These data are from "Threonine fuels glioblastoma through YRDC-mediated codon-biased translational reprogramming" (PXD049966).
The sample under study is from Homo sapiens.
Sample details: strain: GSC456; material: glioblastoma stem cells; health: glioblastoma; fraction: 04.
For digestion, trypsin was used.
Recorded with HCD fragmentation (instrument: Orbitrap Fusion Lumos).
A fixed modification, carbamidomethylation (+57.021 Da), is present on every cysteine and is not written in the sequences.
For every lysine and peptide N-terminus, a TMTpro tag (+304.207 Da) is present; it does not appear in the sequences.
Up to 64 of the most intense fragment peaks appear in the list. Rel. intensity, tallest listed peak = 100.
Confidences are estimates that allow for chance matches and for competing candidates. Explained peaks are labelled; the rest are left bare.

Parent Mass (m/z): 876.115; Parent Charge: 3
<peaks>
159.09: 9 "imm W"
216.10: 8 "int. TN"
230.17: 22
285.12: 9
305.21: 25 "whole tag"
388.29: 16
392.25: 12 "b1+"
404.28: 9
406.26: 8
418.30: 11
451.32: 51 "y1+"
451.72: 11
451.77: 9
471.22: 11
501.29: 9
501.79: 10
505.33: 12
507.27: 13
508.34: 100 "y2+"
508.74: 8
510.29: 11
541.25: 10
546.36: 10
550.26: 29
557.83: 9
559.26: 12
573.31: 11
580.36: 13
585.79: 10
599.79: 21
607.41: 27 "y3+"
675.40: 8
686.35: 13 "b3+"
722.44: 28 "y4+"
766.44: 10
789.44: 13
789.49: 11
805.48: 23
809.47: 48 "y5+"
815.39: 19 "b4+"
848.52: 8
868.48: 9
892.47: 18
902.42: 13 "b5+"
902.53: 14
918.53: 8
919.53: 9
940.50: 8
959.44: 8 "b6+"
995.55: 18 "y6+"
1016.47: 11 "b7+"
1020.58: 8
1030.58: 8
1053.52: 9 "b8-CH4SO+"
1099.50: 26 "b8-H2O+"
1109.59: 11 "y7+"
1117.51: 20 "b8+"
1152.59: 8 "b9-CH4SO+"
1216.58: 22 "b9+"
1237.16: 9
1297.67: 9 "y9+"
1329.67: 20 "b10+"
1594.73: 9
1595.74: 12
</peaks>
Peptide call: SFM(+15.99)ESGGTVLSTNWSDVGK
Probability correct: 0.99
Modified residues: oxidation on M3; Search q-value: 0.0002; From protein: Protein SGT1 homolog (SUGT1, Q9Y2Z0); Residues: 331-349; Protein's organism: Homo sapiens